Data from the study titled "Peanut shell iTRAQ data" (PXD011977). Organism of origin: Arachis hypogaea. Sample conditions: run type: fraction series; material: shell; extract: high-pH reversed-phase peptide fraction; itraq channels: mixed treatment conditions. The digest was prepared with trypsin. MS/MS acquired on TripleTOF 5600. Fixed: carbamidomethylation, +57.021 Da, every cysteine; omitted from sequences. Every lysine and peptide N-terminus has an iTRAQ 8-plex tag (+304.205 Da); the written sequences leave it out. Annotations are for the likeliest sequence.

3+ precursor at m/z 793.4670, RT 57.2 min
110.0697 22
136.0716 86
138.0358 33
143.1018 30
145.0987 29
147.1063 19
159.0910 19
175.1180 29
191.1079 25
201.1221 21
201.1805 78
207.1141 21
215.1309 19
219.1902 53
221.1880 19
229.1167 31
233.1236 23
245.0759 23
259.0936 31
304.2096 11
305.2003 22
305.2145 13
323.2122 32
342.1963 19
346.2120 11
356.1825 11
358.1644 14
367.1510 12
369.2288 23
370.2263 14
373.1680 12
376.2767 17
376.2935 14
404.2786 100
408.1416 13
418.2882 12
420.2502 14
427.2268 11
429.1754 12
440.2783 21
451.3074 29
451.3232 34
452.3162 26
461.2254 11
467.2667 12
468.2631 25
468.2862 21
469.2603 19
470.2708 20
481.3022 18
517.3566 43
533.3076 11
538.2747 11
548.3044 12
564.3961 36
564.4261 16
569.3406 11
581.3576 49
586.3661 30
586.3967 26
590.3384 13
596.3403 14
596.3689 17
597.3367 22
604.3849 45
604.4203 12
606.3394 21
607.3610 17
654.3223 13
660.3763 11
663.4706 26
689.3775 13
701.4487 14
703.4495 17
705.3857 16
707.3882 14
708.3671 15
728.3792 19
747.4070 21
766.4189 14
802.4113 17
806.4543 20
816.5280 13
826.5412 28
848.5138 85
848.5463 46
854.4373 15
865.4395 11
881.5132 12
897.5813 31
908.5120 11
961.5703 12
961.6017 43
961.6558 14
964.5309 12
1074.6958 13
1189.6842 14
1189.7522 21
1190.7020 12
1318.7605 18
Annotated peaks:
- y1 +K, 451.3232
- y2 +L, 564.3961
- y3 +V, 663.4706
- y4 +Y, 826.5412
- y5 +A, 897.5813
- y7 +EY, 1189.6842
- b1 +V, 404.2786
- b2 +I, 517.3566
- b4 +SP, 701.4487
- b5 +F, 848.5138
- b6 +L, 961.6017
- b7 +L, 1074.6958
- b9 +DE, 1318.7605
- b3-H2O, 586.3967
- a1, 376.2935
- int(DEY), 408.1416
- whole tag, 305.2145
Matches:
1) VISPFLLDEYAYVLK	0.99
Chemical formula: C101[13C]14H180N22[15N]2O29 | Calculated mass: 2377.3758 Da | Error: +1.4 ppm | Backbone bonds with an ion: 13 of 14 | Order not shown by the fragments: S3-P4